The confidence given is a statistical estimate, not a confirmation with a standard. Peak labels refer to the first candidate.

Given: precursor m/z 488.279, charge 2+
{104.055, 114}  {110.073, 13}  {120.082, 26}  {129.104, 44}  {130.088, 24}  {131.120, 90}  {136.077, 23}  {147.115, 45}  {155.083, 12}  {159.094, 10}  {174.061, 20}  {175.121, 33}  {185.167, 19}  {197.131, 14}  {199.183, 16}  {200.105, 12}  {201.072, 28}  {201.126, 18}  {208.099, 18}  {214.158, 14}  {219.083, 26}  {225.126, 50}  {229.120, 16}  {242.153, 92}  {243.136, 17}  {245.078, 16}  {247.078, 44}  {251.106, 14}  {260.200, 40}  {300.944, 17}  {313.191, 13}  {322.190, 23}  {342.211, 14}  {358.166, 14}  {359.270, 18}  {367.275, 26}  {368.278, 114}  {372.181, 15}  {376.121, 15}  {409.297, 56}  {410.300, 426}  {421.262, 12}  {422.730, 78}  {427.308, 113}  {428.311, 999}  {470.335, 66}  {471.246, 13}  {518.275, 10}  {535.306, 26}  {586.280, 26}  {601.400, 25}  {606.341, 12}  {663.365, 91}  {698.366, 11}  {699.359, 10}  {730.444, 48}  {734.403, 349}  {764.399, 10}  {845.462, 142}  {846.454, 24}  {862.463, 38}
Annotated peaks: y(7)+ (734.403); b(2)+ (242.153); y(6)+ (663.365); b(2)-NH3+ (225.126); y(8)+ (862.463); y(1)+ (175.121); y(4)+ (535.306); immonium F (120.082); y(2)+ (322.190); a(2)+ (214.158); b(3)+ (313.191); internal AGA (200.105); y(3)+ (421.262); y(5)+ (606.341); y(4)-NH3+ (518.275)
Match: IQAGANVFR
Confidence: 0.99
Alternative assignments: none found
PTMs: none | Chemical formula: C43H70N14O12 | Calculated monoisotopic mass: 974.5298 Da | Matched intensity: 21% | Backbone bonds with an ion: 8 of 8 | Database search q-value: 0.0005 | Protein: Pyruvate kinase (pyk, A0AB35G0F5) | Position in protein: 24-32 | Organism: Leuconostoc gelidum | Precursor neutral mass: 974.543 Da

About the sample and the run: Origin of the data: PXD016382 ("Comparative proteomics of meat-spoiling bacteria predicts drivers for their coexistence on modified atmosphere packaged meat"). The sample: material: bacterial cells; medium: meat simulation medium; time: exponential growth phase. For digestion, trypsin was used. Spectra from Q Exactive HF-X, fragmentation method HCD.